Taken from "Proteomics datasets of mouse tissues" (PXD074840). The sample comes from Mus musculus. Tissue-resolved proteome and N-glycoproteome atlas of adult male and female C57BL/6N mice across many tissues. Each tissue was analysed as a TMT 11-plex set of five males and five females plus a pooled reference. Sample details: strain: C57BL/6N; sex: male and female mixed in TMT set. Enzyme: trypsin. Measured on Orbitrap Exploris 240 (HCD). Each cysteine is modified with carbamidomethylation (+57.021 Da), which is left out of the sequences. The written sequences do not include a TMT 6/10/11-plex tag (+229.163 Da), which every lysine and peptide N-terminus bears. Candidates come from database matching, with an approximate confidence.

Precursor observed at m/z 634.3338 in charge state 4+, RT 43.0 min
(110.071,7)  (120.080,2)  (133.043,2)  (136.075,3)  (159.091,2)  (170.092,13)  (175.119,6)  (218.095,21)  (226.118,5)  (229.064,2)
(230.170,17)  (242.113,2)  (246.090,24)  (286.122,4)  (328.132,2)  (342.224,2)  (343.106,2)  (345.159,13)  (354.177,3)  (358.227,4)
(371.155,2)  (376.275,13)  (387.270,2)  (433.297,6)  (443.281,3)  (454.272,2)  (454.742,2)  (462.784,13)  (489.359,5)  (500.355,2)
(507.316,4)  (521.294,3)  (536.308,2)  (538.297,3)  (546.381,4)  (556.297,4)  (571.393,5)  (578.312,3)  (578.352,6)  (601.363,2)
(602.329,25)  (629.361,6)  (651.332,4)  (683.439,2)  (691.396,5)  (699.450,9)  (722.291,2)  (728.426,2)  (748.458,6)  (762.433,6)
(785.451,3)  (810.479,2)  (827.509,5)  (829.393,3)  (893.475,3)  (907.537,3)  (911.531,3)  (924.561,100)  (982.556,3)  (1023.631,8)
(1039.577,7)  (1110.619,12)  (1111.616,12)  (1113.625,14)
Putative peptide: VQAQHDYTATDTDELQLK (confidence 0.60); else anything else (confidence 0.40)
Precursor neutral mass: 2533.306 Da
Matched peaks:
m/z 230.170: whole tag
m/z 376.275: y1+
m/z 110.071: immonium H
m/z 489.359: y2+
m/z 136.075: immonium Y
m/z 829.393: b13-H2O++
m/z 454.742: b6++